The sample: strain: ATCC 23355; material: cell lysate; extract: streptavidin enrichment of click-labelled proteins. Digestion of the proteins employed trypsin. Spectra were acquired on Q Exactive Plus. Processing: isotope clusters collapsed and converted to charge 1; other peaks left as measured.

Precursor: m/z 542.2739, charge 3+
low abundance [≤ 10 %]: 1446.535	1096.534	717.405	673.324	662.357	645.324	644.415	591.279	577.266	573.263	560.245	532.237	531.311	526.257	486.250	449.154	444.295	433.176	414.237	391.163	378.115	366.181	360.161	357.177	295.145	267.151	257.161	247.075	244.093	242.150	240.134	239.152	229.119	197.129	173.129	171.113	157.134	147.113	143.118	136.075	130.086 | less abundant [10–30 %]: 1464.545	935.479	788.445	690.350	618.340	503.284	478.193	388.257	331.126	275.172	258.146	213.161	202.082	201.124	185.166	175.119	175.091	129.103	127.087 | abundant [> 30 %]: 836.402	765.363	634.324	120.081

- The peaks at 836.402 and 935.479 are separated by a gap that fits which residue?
  Taking the difference yields 99.077, in agreement with valine (V), residue mass 99.068.

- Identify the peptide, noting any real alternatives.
  LVSNEFVAMMDLQK
Confidence in the match: very strong, 99%

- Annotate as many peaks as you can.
  120.081 [F immonium], 836.402 [y7], 634.324 [y5], 765.363 [y6], 331.126 [internal-SNE], 185.166 [a2], 503.284 [y4], 935.479 [y8], 690.350 [b6], 388.257 [y3], 202.082 [internal-SN], 129.103 [y1-H2O], 275.172 [y2], 258.146 [y2-NH3], 478.193 [internal-SNEF], 213.161 [b2], 201.124 [internal-DL-CO], 143.118 [internal-VA-CO], 147.113 [y1], 378.115 [internal-MMD], 257.161 [y2-H2O], 673.324 [b6-NH3], 229.119 [internal-DL], 391.163 [internal-NEF], 171.113 [internal-VA], 130.086 [y1-NH3], 242.150 [internal-LQ], 357.177 [internal-DLQ], 360.161 [internal-MDL], 449.154 [internal-AMMD], 247.075 [internal-MD], 244.093 [internal-NE], 662.357 [a6], 414.237 [b4], 526.257 [b5-NH3]

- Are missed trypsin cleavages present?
  Zero.

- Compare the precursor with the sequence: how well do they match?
  Against the calculated m/z of 542.2740, the error is -0.1 ppm.